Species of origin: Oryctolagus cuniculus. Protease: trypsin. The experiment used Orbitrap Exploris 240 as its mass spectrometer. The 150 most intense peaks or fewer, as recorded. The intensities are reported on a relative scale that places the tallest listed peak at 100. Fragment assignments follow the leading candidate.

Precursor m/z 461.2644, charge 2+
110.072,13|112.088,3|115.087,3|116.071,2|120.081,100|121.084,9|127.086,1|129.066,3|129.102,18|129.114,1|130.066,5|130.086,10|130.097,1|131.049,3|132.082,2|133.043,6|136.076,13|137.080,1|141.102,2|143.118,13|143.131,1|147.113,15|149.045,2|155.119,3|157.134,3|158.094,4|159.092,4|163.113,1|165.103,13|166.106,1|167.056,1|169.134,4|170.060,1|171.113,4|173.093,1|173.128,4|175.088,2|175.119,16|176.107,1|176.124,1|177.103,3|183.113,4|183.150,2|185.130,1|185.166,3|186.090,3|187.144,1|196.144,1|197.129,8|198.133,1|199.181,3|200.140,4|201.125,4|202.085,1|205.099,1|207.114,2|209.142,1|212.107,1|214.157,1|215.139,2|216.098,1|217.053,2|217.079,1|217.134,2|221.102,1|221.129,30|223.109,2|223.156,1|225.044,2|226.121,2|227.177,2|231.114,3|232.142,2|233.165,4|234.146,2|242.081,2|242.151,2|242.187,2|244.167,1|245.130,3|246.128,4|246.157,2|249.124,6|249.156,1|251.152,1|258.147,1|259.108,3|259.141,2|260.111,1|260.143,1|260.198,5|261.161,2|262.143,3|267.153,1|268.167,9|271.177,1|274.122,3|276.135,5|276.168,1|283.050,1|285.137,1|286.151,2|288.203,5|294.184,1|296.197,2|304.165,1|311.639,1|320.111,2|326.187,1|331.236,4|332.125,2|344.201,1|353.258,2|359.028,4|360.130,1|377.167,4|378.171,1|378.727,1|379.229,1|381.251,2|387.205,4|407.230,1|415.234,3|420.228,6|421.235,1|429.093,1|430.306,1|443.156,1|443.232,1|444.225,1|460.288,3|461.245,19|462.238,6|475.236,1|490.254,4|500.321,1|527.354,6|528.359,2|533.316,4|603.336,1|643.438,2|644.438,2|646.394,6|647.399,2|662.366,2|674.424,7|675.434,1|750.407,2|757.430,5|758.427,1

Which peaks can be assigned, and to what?
147.113 y1 +K; 260.198 y2 +L; 420.228 y3 +C(cam); 533.316 y4 +L; 646.394 y5 +L; 276.135 b2 +FQ; 129.102 y1-H2O; 130.086 y1-NH3; 242.187 y2-H2O; 757.430 y6-NH3; 259.108 b2-NH3; 387.205 internal LLC(cam); 120.081 immonium F; 133.043 immonium C(cam); 121.084 immonium F+i; 421.235 y3+i; 647.399 y5+i; 758.427 y6-NH3+i

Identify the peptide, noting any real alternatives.
FQLLC(cam)LK
ID confidence: almost certain, 98%

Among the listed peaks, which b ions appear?
b2.

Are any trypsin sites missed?
No.

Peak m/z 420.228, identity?
Ion: y3. m/z: 420.228. Corresponds to the last 3 residues (CLK), charge 1+.